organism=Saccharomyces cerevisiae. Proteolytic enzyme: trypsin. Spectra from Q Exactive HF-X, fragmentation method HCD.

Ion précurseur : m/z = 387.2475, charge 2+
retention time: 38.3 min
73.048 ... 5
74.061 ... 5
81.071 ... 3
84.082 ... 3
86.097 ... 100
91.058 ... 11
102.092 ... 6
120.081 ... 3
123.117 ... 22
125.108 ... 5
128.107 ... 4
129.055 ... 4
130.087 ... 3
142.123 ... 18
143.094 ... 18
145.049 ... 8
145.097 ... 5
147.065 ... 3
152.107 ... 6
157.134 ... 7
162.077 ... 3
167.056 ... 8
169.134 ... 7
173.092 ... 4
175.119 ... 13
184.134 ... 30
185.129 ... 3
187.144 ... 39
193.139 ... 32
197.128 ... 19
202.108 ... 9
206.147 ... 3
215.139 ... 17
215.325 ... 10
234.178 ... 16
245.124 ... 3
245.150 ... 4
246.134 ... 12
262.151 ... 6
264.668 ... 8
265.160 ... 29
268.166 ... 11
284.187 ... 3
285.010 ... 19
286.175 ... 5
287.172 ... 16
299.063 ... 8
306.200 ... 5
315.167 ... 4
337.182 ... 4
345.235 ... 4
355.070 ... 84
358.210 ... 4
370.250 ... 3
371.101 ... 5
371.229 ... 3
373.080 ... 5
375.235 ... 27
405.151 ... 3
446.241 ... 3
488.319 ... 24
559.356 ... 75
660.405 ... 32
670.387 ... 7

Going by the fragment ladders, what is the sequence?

The precursor's neutral mass is 772.480 Da, given m/z 387.2475 and charge 2+.

Reading from the C-terminal end, the y series starts at water plus a proton (19.018):
y1 175.119: +156.101 = R
y2 262.151: +87.032 = S
y3 375.235: +113.084 = L/I
y4 488.319: +113.084 = L/I
y5 559.356: +71.037 = A
y6 660.405: +101.049 = T
The whole peptide (MH+) lies 113.08 above the last y ion, matching L/I

b series | from N-terminus | start H+ (1.007):
b2 215.139: +214.132 = possibly L/I + T
b3 286.175: +71.036 = A

The matched peptide is LTAILSR, calculated mass 772.481 Da. Note that the steps do not separate L from I.

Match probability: 0.85
Other possibilities: LTALLSR (prob. 0.15)
Peak identities for the leading candidate:
* 175.119 = y1
* 262.151 = y2
* 375.235 = y3
* 488.319 = y4
* 559.356 = y5
* 660.405 = y6
* 215.139 = b2
* 286.175 = b3
* 245.124 = y2-NH3
* 358.210 = y3-NH3
* 197.128 = b2-H2O
* 268.166 = b3-H2O
* 187.144 = a2
* 145.097 = int. TA-CO
* 157.134 = int. AI-CO
* 173.092 = int. TA
* 185.129 = int. AI
* 74.061 = imm(T)
* 86.097 = imm(L/I)